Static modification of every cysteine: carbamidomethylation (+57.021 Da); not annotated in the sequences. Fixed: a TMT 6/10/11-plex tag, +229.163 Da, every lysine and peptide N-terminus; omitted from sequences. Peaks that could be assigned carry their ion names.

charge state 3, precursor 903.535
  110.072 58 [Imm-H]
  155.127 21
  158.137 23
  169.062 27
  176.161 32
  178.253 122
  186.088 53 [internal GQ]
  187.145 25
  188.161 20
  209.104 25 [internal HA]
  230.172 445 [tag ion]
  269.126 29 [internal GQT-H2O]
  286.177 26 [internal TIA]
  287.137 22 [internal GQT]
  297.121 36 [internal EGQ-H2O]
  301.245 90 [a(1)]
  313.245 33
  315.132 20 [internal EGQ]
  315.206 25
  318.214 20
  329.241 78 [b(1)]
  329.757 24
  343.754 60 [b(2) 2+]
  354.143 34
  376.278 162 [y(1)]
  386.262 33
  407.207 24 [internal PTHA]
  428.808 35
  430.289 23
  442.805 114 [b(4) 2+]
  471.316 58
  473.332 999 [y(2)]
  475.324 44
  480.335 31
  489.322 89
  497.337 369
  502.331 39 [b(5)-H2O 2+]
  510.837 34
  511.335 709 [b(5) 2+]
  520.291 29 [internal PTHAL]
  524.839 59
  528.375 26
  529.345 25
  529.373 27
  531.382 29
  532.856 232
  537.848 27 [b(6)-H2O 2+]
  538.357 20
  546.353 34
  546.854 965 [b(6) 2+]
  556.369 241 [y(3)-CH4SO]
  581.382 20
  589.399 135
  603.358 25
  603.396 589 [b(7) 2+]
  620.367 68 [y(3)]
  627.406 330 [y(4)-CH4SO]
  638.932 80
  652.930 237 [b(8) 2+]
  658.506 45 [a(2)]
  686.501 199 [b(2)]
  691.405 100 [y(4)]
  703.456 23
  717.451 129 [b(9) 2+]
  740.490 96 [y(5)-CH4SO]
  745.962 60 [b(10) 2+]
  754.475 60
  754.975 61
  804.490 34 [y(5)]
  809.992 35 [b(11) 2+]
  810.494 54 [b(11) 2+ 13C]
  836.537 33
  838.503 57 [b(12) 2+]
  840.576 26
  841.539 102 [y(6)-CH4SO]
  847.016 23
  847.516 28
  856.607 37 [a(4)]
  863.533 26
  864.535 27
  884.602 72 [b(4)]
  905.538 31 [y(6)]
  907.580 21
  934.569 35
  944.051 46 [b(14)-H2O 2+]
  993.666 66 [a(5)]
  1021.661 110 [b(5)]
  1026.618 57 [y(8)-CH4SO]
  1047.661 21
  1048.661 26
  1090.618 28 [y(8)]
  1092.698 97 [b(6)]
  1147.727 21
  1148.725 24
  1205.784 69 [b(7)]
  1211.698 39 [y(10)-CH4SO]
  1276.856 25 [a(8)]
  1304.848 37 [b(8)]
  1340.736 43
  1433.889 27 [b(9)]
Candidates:
  VKPTHALVEGQGQTIAM[Oxidation]PK, probability 90%
  VKPTHALVEGQGQTIAMP[Oxidation]K, probability 5%
Positional isomers that this scan does not fully resolve.
Formula: C112[13C]12H209N28[15N]3O33S | Bonds covered: 17 of 18 | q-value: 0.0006 | Protein: Fumarylacetoacetate (FAA) hydrolase (Dhaf_1979, B8FRA4) | Residues: 31-49 | Species: Desulfitobacterium hafniense | Order not fixed by the main ion series: P3-T4

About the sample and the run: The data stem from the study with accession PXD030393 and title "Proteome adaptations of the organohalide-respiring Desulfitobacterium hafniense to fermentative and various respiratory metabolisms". The sample originates from Desulfitobacterium hafniense DCB-2. Sample details: strain: DCB-2; material: cells; extract: OFF-Gel peptide fraction; fraction: 11. Proteolysis: trypsin. Spectra were acquired by HCD fragmentation; the instrument was Orbitrap Fusion Lumos.